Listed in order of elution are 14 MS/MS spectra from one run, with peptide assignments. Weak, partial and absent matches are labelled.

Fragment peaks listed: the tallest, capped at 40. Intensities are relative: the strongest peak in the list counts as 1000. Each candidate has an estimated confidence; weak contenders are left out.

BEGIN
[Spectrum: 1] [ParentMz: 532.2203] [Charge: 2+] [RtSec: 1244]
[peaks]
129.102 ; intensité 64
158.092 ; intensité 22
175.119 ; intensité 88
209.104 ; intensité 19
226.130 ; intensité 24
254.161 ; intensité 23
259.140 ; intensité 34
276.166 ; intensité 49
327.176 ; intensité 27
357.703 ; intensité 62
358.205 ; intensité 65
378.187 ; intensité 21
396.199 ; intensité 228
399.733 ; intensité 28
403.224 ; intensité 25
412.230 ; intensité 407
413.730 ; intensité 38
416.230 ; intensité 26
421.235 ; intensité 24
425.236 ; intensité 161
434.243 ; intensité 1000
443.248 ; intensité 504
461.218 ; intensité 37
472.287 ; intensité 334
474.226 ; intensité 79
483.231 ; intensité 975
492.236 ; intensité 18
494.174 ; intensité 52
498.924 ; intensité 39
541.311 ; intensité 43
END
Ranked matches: {"S[+79.9663]RTS[+79.9663]PVTR": "good, 95%"}
Labelled peaks: 175.12 -> y1, 276.17 -> y2, 472.29 -> y4, 158.09 -> y1-NH3, 259.14 -> y2-NH3, 358.21 -> y3-NH3, 541.31 -> y5-H3PO4, 399.73 -> y7-H3PO4++, 226.13 -> b2-H3PO4, 327.18 -> b3-H3PO4, 494.17 -> b4-H3PO4, 483.23 -> parent-H3PO4++

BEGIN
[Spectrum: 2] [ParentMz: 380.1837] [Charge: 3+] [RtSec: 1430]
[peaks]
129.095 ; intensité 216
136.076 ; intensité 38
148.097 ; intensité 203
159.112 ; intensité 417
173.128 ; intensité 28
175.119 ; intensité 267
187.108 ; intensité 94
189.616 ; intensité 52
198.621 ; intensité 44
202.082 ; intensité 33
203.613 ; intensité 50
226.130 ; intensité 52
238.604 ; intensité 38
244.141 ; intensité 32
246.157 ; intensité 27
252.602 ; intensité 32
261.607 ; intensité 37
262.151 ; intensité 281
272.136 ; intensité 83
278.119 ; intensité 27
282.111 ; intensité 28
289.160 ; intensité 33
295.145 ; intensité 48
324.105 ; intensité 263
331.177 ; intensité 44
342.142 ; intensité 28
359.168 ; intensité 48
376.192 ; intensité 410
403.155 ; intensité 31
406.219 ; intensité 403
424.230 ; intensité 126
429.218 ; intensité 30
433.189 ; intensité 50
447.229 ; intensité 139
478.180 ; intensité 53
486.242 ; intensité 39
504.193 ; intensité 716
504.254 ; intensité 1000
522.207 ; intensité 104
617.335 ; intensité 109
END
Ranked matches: {"RS[+79.9663]PTLGASNR": "firm, 98%"}
Labelled peaks: 175.12 -> y1, 289.16 -> y2, 376.19 -> y3, 447.23 -> y4, 504.25 -> y5, 617.34 -> y6, 324.11 -> b2, 522.21 -> b4, 261.61 -> b4++, 272.14 -> y2-NH3, 359.17 -> y3-NH3, 429.22 -> y4-H2O, 486.24 -> y5-H2O, 226.13 -> b2-H3PO4, 424.23 -> b4-H3PO4, 504.19 -> b4-H2O, 252.60 -> b4-H2O++, 202.08 -> internal SN

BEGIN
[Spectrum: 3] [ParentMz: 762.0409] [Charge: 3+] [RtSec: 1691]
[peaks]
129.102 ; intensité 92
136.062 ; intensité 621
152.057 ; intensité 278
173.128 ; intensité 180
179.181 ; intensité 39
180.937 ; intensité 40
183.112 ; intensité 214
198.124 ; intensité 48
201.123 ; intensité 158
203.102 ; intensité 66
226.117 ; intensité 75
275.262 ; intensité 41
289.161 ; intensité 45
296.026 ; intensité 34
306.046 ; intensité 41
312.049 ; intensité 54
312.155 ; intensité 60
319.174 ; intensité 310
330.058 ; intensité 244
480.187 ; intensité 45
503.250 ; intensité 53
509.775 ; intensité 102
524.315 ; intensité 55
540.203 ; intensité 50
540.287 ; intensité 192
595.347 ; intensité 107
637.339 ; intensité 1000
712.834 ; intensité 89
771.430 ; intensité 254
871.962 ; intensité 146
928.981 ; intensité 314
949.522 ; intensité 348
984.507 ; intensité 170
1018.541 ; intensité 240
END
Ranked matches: {"VTENGGSPQGIKS[+79.9663]PSKPPGPNR": "good, 90%"}
Labelled peaks: 289.16 -> y2, 540.29 -> y5, 637.34 -> y6, 319.17 -> y6++, 949.52 -> y9, 201.12 -> b2, 1018.54 -> y10-H3PO4, 509.78 -> y10-H3PO4++, 771.43 -> y15-H3PO4++, 871.96 -> y18-H3PO4++, 928.98 -> y19-H3PO4++, 183.11 -> b2-H2O, 312.16 -> b3-H2O, 173.13 -> a2, 198.12 -> internal PQ-CO, 226.12 -> internal PQ, 480.19 -> internal KS[+79.9663]PS, 524.32 -> internal PQGIK

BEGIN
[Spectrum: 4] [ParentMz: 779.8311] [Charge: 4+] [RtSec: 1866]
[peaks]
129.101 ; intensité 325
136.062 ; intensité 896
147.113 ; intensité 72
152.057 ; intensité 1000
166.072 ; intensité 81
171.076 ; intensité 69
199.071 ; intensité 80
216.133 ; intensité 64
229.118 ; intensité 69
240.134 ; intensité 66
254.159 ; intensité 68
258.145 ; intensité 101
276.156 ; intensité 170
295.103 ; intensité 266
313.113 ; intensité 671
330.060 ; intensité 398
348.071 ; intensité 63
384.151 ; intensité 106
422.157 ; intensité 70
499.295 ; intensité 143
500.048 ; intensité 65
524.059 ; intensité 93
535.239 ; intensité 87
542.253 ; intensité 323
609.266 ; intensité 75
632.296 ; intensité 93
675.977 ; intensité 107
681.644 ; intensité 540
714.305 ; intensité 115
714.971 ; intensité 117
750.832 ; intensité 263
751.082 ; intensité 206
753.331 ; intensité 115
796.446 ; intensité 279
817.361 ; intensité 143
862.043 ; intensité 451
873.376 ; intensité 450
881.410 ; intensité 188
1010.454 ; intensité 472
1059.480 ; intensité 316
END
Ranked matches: {"QSNAS[+79.9663]SDVEVEEKETSVSKEDTDHEEK": "tentative, 45%", "QSNASS[+79.9663]DVEVEEKETSVSKEDTDHEEK": "tentative, 40%"}
Labelled peaks (first sequence): 147.11 -> y1, 276.16 -> y2, 542.25 -> y4, 609.27 -> y10++, 817.36 -> y14++, 881.41 -> y15++, 1010.45 -> y17++, 129.10 -> y1-H2O, 258.15 -> y2-H2O, 199.07 -> b2-NH3, 313.11 -> b3-NH3, 384.15 -> b4-NH3

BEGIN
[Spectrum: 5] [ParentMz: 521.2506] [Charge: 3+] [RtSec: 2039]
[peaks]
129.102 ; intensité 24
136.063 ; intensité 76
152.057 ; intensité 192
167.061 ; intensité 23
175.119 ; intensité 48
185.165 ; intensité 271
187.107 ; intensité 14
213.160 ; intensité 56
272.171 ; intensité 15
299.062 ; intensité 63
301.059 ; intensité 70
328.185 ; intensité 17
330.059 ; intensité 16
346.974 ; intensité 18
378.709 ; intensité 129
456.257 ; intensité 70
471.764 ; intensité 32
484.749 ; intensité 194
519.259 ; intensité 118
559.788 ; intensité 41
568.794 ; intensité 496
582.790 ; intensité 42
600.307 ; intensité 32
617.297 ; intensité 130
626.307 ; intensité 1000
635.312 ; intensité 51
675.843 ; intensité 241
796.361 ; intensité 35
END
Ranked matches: {"LVDVS[+79.9663]PDRGSPPSR": "firm, 99%"}
Labelled peaks: 175.12 -> y1, 456.26 -> y4, 600.31 -> y6, 378.71 -> y7++, 484.75 -> y9++, 213.16 -> b2, 328.19 -> b3, 519.26 -> y10-H3PO4++, 568.79 -> y11-H3PO4++, 626.31 -> y12-H3PO4++, 675.84 -> y13-H3PO4++, 185.17 -> a2

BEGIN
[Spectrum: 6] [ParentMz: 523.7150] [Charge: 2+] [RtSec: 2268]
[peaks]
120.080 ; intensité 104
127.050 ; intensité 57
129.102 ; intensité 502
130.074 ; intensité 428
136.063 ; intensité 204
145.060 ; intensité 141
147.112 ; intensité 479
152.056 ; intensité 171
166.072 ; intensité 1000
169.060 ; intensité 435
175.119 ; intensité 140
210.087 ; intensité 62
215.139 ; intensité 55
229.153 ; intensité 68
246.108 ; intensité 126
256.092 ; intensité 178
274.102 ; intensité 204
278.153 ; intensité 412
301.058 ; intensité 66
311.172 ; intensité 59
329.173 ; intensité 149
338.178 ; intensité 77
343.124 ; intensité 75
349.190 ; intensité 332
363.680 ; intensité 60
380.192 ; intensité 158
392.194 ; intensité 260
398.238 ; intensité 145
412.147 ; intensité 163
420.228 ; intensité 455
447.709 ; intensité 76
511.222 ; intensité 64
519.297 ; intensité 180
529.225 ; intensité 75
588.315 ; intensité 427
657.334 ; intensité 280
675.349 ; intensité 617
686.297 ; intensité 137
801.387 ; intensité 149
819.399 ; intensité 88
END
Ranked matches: {"[+42.0106]-SGSSS[+79.9663]VAAMK": "firm, 98%"}
Labelled peaks: 147.11 -> y1, 278.15 -> y2, 349.19 -> y3, 420.23 -> y4, 519.30 -> y5, 686.30 -> y6, 274.10 -> b3, 129.10 -> y1-H2O, 588.32 -> y6-H3PO4, 675.35 -> y7-H3PO4, 338.18 -> y7-H3PO4++, 819.40 -> y9-H3PO4, 169.06 -> b2-H2O, 256.09 -> b3-H2O, 343.12 -> b4-H2O, 529.23 -> b6-H3PO4, 246.11 -> a3, 127.05 -> internal GS-H2O, 145.06 -> internal GS

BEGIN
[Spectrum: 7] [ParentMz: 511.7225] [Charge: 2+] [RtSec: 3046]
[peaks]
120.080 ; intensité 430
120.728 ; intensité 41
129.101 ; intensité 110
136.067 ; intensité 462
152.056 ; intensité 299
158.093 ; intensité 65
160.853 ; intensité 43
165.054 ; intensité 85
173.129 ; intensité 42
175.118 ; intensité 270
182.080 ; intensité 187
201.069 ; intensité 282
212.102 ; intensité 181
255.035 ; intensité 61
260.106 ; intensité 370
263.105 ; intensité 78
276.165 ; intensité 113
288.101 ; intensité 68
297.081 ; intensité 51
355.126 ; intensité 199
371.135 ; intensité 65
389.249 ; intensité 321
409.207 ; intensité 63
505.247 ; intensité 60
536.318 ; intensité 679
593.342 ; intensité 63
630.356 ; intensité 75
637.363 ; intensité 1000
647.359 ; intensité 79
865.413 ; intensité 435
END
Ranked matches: {"SS[+79.9663]MTFLTR": "fair, 65%", "S[+79.9663]SMTFLTR": "speculative, 35%"}
Labelled peaks (first sequence): 175.12 -> y1, 276.17 -> y2, 389.25 -> y3, 536.32 -> y4, 637.36 -> y5, 255.04 -> b2, 158.09 -> y1-NH3, 288.10 -> b3-H3PO4, 120.08 -> imm. F

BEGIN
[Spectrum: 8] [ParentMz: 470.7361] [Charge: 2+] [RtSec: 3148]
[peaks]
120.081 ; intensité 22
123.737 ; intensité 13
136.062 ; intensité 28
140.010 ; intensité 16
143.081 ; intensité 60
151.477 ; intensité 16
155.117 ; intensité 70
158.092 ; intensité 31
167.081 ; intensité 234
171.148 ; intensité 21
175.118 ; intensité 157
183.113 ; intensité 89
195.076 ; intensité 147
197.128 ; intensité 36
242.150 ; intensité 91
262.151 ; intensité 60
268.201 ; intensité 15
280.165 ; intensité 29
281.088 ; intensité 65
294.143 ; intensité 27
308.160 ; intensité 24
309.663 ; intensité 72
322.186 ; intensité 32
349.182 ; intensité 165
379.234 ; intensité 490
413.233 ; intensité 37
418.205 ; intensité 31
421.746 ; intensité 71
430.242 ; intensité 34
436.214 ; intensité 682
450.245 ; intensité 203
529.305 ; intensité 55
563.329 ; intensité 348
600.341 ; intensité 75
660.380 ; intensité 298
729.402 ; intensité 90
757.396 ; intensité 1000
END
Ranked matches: {"IS[+79.9663]PLQFR": "tentative, 50%", "LS[+79.9663]PLQFR": "tentative, 50%"}
Labelled peaks (first sequence): 175.12 -> y1, 322.19 -> y2, 450.25 -> y3, 563.33 -> y4, 660.38 -> y5, 281.09 -> b2, 158.09 -> y1-NH3, 729.40 -> y6-H3PO4, 183.11 -> b2-H3PO4, 280.17 -> b3-H3PO4, 421.75 -> parent-H3PO4++, 120.08 -> imm. F

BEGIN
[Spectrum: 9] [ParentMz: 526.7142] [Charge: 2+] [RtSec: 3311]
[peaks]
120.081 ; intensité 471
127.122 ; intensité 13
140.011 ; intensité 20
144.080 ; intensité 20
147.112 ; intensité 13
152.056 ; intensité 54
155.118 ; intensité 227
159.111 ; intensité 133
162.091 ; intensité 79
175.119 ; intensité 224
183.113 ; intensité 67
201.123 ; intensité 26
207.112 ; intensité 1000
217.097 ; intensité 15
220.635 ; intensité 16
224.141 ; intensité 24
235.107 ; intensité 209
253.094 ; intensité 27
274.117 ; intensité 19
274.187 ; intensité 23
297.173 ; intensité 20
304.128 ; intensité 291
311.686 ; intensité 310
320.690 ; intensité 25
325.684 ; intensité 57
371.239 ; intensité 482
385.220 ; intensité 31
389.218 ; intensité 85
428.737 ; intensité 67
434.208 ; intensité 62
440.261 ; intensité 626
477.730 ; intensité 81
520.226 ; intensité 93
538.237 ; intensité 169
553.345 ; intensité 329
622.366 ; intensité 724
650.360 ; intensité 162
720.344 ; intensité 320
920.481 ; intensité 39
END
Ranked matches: {"SFS[+79.9663]IS[+79.9663]PVR": "firm, 99%"}
Labelled peaks: 175.12 -> y1, 274.19 -> y2, 371.24 -> y3, 538.24 -> y4, 235.11 -> b2, 440.26 -> y4-H3PO4, 520.23 -> y4-H2O, 220.64 -> y4-H3PO4++, 553.35 -> y5-H3PO4, 720.34 -> y6-H3PO4, 434.21 -> y7-H3PO4++, 217.10 -> b2-H2O, 304.13 -> b3-H3PO4, 207.11 -> a2, 477.73 -> parent-H3PO4++, 120.08 -> imm. F

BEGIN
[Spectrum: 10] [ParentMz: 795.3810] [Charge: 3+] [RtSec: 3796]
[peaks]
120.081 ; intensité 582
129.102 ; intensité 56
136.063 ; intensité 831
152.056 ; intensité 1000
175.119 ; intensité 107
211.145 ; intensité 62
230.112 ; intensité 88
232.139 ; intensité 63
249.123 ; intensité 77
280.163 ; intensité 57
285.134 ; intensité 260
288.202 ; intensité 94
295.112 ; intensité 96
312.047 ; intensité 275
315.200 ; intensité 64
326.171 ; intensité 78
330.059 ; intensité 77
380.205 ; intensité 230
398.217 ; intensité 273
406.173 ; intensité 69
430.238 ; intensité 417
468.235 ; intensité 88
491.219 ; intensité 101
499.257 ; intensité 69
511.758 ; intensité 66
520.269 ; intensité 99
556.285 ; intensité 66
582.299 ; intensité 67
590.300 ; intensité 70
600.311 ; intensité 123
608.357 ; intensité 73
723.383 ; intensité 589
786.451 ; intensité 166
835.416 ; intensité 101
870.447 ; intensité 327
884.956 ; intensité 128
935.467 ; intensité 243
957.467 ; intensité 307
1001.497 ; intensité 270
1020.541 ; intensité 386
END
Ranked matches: {"HFLPLDFSTQVNSSLTS[+79.9663]PTGR": "good, 95%"}
Labelled peaks: 175.12 -> y1, 232.14 -> y2, 430.24 -> y4, 285.13 -> b2, 398.22 -> b3, 608.36 -> b5, 723.38 -> b6, 870.45 -> b7, 957.47 -> b8, 499.26 -> y5-H3PO4, 600.31 -> y6-H3PO4, 1001.50 -> y10-H3PO4, 380.21 -> b3-H2O, 835.42 -> b15-NH3++, 211.15 -> internal LP, 230.11 -> internal TQ, 326.17 -> internal PLD, 120.08 -> imm. F

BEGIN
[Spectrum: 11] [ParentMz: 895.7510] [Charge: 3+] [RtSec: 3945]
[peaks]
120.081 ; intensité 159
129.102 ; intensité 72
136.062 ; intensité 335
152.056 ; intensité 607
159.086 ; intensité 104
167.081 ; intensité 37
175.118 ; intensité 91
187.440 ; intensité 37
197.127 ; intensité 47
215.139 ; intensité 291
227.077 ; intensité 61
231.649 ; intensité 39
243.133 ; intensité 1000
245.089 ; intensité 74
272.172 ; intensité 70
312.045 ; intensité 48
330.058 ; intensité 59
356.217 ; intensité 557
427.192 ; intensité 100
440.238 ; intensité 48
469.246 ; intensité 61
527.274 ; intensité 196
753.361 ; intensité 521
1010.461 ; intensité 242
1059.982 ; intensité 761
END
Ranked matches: {"LELLPSAES[+79.9663]PVC[+57.0215]WLEQPESHQR": "fair, 75%", "LELLPS[+79.9663]AESPVC[+57.0215]WLEQPESHQR": "speculative, 15%"}
Labelled peaks (first sequence): 175.12 -> y1, 440.24 -> y3, 753.36 -> y6, 1010.46 -> y8, 243.13 -> b2, 356.22 -> b3, 1059.98 -> y18-H3PO4++, 215.14 -> a2, 197.13 -> internal PV

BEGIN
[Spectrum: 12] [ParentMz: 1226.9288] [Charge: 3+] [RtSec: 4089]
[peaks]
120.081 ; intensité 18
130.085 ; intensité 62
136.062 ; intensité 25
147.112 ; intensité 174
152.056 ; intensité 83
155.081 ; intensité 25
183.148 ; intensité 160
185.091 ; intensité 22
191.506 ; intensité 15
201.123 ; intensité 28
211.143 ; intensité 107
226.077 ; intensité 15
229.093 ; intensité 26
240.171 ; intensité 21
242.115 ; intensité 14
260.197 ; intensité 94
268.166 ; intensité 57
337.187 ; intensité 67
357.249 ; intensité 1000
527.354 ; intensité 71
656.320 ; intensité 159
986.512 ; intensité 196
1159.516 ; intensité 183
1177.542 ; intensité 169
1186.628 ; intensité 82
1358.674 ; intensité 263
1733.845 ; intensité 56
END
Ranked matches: {"LGTTAGQMC[+57.0215]SGLPGLSSVDINNFGDSINESEGIPLK": "good, 90%"}
Labelled peaks: 147.11 -> y1, 260.20 -> y2, 357.25 -> y3, 527.35 -> y5, 986.51 -> y9, 1186.63 -> y11, 1358.67 -> y13, 130.09 -> y1-NH3, 1159.52 -> b12-H2O, 155.08 -> internal PG, 183.15 -> internal LP-CO, 201.12 -> internal LS, 211.14 -> internal LP, 229.09 -> internal NN, 268.17 -> internal GLP, 120.08 -> imm. F

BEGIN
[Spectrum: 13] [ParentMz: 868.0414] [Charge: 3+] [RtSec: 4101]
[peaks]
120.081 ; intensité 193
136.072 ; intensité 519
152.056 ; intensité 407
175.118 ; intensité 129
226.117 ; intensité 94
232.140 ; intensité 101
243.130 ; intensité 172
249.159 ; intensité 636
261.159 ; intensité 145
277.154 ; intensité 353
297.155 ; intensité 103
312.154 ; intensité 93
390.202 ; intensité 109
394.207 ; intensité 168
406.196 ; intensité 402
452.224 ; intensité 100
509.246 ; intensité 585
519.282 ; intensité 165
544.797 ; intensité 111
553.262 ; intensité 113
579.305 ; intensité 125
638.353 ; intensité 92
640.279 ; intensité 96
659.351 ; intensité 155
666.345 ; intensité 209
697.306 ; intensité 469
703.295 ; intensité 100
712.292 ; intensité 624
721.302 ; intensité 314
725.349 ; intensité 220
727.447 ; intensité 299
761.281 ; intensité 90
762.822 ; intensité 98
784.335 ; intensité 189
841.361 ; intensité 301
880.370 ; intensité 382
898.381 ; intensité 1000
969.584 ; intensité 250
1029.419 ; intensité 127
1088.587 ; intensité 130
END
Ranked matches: {"YIELFLNSTPGGGS[+79.9663]GMGGSGMGGYGR": "fair, 70%", "YIELFLNST[+79.9663]PGGGSGMGGSGMGGYGR": "speculative, 20%"}
Labelled peaks (first sequence): 175.12 -> y1, 232.14 -> y2, 452.22 -> y4, 509.25 -> y5, 640.28 -> y6, 697.31 -> y7, 784.34 -> y8, 841.36 -> y9, 898.38 -> y10, 1029.42 -> y11, 761.28 -> y17++, 277.15 -> b2, 406.20 -> b3, 519.28 -> b4, 666.35 -> b5, 880.37 -> y10-H2O, 712.29 -> y17-H3PO4++, 762.82 -> y18-H3PO4++, 249.16 -> a2, 638.35 -> a5, 261.16 -> internal LF, 390.20 -> internal ELF, 120.08 -> imm. F

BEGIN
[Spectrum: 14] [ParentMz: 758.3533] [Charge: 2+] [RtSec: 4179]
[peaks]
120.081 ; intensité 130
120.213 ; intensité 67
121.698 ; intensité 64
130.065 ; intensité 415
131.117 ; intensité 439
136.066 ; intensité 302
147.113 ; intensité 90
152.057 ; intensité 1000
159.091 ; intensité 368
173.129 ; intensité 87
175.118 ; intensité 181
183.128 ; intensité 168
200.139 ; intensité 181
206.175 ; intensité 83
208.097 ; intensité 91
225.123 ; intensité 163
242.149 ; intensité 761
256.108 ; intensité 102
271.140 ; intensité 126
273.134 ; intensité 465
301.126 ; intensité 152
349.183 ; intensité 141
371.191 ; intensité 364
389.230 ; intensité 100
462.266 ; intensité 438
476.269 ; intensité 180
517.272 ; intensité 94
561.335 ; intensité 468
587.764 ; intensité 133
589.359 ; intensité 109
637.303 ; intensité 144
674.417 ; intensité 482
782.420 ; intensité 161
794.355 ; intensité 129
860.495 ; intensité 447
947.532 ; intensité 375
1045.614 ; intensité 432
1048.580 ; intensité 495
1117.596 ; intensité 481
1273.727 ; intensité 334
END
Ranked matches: {"NWS[+79.9663]TSWIVLSSR": "firm, 98%"}
Labelled peaks: 175.12 -> y1, 349.18 -> y3, 462.27 -> y4, 561.34 -> y5, 674.42 -> y6, 860.50 -> y7, 947.53 -> y8, 1048.58 -> y9, 301.13 -> b2, 1117.60 -> y10-H3PO4, 273.13 -> a2, 159.09 -> imm. W

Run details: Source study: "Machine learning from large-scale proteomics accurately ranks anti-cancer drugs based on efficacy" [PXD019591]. The material is from Homo sapiens. Experimental condition: material: cancer cell line. Digestion was done with trypsin. Source instrument: Q Exactive Plus.